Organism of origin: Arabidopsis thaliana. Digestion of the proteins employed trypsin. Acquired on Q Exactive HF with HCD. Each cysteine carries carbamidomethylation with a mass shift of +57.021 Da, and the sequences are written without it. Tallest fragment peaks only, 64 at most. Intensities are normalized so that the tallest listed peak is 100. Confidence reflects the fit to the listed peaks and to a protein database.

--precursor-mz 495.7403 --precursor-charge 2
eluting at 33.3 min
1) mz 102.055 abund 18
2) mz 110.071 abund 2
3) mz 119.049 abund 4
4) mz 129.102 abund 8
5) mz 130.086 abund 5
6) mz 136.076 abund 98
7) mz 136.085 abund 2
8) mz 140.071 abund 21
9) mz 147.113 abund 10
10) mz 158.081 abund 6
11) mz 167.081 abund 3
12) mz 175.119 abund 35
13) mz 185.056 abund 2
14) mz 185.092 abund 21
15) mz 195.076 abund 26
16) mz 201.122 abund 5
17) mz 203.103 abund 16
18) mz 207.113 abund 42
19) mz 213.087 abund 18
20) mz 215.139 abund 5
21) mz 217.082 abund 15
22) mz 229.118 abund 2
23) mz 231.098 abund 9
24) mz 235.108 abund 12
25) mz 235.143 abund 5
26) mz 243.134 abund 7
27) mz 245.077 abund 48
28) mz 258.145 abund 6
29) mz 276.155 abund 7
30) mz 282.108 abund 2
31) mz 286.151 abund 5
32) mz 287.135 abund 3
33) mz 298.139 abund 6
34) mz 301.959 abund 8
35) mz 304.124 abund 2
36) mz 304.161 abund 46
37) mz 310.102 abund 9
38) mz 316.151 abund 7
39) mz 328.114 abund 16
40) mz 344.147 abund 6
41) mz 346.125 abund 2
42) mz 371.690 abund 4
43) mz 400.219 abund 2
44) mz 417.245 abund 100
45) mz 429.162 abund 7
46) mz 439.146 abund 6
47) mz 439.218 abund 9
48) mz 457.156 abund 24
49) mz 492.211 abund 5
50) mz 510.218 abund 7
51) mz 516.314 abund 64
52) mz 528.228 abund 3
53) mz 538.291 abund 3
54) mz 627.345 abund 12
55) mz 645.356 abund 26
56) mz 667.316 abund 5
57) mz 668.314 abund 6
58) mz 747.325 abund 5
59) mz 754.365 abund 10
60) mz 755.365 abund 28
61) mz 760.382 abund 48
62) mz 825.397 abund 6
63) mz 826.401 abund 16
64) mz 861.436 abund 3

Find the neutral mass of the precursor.
989.466 Da, i.e. (m/z − 1.00728) × 2.

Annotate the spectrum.
175.12 is y1+, 304.16 is y2+, 417.25 is y3+, 516.31 is y4+, 645.36 is y5+, 760.38 is y6+, 861.44 is y7+, 231.10 is b2+, 346.13 is b3+, 286.15 is y2-H2O+, 287.14 is y2-NH3+, 400.22 is y3-NH3+, 627.35 is y5-H2O+, 371.69 is y6-H2O++, 213.09 is b2-H2O+, 328.11 is b3-H2O+, 457.16 is b4-H2O+, 102.06 is a1+, 203.10 is a2+, 201.12 is internal EV-CO, 215.14 is internal IE-CO, 217.08 is internal TD, 229.12 is internal EV, 243.13 is internal IE, 245.08 is internal DE, 344.15 is internal DEV

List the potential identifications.
ETDEVIER
P(correct): 99%